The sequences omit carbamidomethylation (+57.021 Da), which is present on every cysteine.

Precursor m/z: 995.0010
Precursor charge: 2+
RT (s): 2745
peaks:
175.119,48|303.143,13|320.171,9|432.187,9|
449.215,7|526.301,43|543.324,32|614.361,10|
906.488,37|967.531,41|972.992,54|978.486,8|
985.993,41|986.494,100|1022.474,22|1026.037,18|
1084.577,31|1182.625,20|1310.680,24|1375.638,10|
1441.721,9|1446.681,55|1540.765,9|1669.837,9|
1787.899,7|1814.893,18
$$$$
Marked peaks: 175.119 is y(1), 543.324 is y(5), 614.361 is y(6), 967.531 is y(10), 1182.625 is y(12), 1310.680 is y(14), 1441.721 is y(15), 1669.837 is y(17), 320.171 is b(2), 449.215 is b(3), 1022.474 is b(9), 1375.638 is b(13), 1446.681 is b(14), 1814.893 is b(18), 526.301 is y(5)-NH3, 303.143 is b(2)-NH3, 432.187 is b(3)-NH3, 985.993 is p-H2O++, 986.494 is p-NH3++
Candidates:
1. YREVMGATNPANAAPGTIR: 0.99
PTMs: none
Precursor error: -1.2 ppm
Intensity explained: 76%
Backbone bonds with an ion: 9 of 18
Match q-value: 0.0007
Measured neutral mass: 1987.987 Da
Residues whose order the peaks leave open: Y1-R2, G6-A7, T8-N9, P10-A13, P15-I18

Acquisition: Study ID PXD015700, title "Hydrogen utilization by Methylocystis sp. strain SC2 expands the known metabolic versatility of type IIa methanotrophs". Organism of origin: Methylocystis hydrogenophila. Sample conditions: strain: SC2; material: cells. Proteins were proteolysed with trypsin. Note that the instrument was Q Exactive.